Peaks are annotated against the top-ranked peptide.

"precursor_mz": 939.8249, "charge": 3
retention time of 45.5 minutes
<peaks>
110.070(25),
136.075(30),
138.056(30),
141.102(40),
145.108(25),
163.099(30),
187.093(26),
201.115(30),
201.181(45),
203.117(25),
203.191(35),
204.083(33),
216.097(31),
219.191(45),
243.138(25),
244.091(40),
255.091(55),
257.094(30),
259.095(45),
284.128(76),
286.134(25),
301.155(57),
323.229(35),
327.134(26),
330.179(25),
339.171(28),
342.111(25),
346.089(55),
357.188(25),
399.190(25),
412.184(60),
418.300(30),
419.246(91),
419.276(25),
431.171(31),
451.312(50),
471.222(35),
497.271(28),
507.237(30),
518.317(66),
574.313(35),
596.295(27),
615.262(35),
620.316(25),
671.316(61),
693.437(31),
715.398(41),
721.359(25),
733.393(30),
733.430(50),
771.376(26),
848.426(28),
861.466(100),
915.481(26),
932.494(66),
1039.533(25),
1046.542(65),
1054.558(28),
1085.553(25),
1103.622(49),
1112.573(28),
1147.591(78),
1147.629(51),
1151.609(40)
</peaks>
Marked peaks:
b1	419.25
b2	518.32
b5	861.47
b6	932.49
b7	1046.54
b8	1147.59
y7-NH3	771.38
b4-H2O	715.40
b6-NH3	915.48
Possible sequences:
#1 [iTRAQ8plex]-NVSQQANTPADQLASLSLNENLVS	about even, 60%
#2 something else	about even, 40%

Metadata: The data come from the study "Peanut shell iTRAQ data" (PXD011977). Taxonomy: Arachis hypogaea. Sample details: run type: fraction series; material: shell; extract: high-pH reversed-phase peptide fraction; itraq channels: mixed treatment conditions. Digestion enzyme: trypsin. The mass spectrometer was TripleTOF 5600.